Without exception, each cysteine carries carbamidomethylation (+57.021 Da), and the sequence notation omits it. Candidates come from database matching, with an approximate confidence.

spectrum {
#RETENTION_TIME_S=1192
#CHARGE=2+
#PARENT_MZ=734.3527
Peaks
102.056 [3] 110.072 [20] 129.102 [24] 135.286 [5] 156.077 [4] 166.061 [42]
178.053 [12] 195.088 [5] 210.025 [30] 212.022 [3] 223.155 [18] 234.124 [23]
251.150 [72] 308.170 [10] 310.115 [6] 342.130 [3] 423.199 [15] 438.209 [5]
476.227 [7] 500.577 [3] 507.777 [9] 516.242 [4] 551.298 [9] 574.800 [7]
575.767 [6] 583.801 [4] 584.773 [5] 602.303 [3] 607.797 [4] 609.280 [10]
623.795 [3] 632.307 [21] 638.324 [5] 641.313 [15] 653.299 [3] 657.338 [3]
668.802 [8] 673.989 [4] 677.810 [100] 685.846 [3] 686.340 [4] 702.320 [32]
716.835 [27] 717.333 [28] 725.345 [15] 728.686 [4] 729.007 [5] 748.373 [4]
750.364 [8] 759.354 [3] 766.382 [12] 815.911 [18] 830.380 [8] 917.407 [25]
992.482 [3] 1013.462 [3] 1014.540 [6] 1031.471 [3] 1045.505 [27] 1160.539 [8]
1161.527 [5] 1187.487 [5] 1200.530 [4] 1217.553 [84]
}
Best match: IHGDKSQPERDW
Match confidence: very high, 99%
Mods: none | Theoretical neutral mass: 1466.6902 Da | Mass error: +0.4 ppm | Bonds covered: 10 of 11 | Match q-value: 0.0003 | Protein: Probable ATP-dependent RNA helicase DDX17 (DDX17, Q92841) | Organism: Homo sapiens | Observed mass: 1466.691 Da | Termini: one end was not made by the enzyme | Order not shown by the fragments: P8-E9
Assigned peaks: immonium E (102.056), immonium H (110.072), int(HG) (195.088), a(2)+ (223.155), b(2)+ (251.150), b(3)+ (308.170), int(HGD) (310.115), b(4)+ (423.199), int(HGDK) (438.209), y(3)+ (476.227), b(5)+ (551.298), b(10)++ (574.800), y(10)++ (609.280), b(11)-NH3++ (623.795), b(11)++ (632.307), b(6)+ (638.324), y(11)-H2O++ (668.802), y(11)++ (677.810), y(5)+ (702.320), precursor-H2O++ (725.345), b(7)-H2O+ (748.373), b(7)+ (766.382), y(6)+ (830.380), y(7)+ (917.407), b(9)+ (992.482), y(8)+ (1045.505), y(9)+ (1160.539), y(10)-NH3+ (1200.530), y(10)+ (1217.553)

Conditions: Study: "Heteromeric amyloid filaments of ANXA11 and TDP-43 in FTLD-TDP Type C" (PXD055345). The biological source of the sample is Homo sapiens. Conditions of this sample: material: prefrontal cortex, sarkosyl-insoluble filament extract; clinical group: FTLD-TDP type C; extract: sarkosyl-insoluble, chymotrypsin digest; fraction: 1. Proteins were subjected to digestion with chymotrypsin. Fragment spectra were generated by HCD and measured on Q Exactive Plus.